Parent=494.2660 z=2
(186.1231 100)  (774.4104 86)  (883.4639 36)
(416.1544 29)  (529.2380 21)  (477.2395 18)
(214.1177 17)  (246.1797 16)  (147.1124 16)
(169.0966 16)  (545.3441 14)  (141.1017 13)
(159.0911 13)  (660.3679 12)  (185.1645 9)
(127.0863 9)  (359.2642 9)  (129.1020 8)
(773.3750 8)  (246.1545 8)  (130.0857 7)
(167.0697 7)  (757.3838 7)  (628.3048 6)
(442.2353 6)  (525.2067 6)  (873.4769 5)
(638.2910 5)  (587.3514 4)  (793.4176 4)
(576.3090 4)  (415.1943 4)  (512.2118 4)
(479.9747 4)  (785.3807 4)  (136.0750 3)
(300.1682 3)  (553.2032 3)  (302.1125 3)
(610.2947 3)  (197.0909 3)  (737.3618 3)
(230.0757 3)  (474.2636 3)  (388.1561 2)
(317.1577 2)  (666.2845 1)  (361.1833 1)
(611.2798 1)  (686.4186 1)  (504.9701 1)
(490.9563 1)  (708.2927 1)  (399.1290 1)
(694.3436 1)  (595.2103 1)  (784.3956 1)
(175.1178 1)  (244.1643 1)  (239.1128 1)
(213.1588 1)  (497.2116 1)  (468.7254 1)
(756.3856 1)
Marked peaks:
y1-H2O 129.10
y1-NH3 130.09
y1 147.11
imm(W) 159.09
int(LV-CO) 185.16
a2 186.12
b2-NH3 197.09
int(LV) 213.16
b2 214.12
int(ND) 230.08
y2 246.18
a3 300.17
int(DW) 302.11
y3 359.26
int(DWL) 415.19
int(NDW) 416.15
int(NDWL) 529.24
y4 545.34
y5 660.37
y6-NH3 757.38
y6 774.41
y7 873.48
Leading candidate: NVNDWLVK (prob. 0.99)
Modifications: none; Chemical formula: C45H70N12O13; Precursor error: -1.1 ppm; Matched intensity: 66%; Cleavages seen: 7 of 7; Organism: Homo sapiens; Observed mass: 986.517 Da

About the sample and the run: Sample from Homo sapiens. The method of fragmentation was HCD.